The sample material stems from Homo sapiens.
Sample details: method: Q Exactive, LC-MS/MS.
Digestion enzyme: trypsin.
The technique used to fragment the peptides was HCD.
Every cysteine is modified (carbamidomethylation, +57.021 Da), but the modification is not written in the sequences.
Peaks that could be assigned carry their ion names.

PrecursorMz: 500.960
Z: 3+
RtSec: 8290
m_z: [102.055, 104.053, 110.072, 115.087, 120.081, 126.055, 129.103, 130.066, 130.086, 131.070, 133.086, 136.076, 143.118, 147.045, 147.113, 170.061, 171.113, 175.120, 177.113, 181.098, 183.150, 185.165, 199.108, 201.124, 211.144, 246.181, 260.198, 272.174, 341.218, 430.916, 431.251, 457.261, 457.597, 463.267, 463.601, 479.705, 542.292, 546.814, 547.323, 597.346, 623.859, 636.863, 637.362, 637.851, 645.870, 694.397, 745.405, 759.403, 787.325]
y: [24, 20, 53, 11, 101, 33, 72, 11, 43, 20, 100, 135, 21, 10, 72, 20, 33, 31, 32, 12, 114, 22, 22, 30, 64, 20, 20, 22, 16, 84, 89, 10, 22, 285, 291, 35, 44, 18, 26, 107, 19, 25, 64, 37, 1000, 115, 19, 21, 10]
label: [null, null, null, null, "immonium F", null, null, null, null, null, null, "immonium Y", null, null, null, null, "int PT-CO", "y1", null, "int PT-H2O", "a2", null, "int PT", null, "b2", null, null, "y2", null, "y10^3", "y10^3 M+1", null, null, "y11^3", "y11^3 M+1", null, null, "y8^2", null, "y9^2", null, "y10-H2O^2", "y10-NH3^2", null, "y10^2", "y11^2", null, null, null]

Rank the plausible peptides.
IPPTYQIRFLPR, 0.99